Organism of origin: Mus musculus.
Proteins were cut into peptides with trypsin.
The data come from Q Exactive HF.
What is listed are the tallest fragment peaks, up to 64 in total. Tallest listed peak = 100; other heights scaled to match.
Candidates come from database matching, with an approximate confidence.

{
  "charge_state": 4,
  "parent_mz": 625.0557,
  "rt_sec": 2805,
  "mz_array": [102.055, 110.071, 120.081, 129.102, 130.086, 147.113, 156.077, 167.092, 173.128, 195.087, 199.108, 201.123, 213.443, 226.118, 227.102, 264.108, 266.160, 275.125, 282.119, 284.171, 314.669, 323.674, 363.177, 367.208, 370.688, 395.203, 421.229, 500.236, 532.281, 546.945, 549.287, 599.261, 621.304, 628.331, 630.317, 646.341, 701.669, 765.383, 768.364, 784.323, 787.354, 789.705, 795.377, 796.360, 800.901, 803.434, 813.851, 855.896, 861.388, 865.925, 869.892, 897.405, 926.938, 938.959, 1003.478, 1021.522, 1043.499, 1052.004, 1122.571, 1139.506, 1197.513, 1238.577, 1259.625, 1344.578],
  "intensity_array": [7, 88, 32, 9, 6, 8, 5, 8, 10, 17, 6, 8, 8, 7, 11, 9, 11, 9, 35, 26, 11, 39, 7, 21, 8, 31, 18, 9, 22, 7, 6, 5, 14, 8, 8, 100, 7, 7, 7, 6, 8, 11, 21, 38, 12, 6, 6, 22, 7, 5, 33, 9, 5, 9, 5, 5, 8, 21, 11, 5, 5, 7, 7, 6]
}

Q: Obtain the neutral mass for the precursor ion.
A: 2496.194 Da, calculated as (m/z − 1.00728) × 4.

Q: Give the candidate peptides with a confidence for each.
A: LSGHPEFEAGNVHTDFIPQHHK
Estimated confidence: very high, 99%

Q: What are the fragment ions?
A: 102.06: immonium E; 110.07: immonium H; 120.08: immonium F; 129.10: y1-H2O+; 130.09: y1-NH3+; 147.11: y1+; 167.09: internal-GH-CO; 173.13: a2+; 195.09: internal-GH; 199.11: internal-PE-CO; 201.12: b2+; 226.12: internal-PQ; 227.10: internal-PE; 264.11: internal-SGH-H2O; 266.16: y2-H2O+; 275.13: internal-HH; 282.12: internal-SGH; 284.17: y2+; 323.67: y5++; 363.18: internal-PQH; 367.21: a4+; 395.20: b4+; 421.23: y3+; 500.24: internal-PQHH; 549.29: y4+; 621.30: b6+; 630.32: y10++; 646.34: y5+; 701.67: y18+++; 765.38: y13++; 768.36: b7+; 787.35: b15-H2O++; 795.38: y21+++; 796.36: b15++; 800.90: y14++; 861.39: b16-NH3++; 869.89: b16++; 897.41: b8+; 938.96: y16++; 1003.48: y17++; 1021.52: y8+; 1043.50: y18-NH3++; 1052.00: y18++; 1122.57: y9+; 1139.51: b11+; 1238.58: b12+; 1259.63: y10+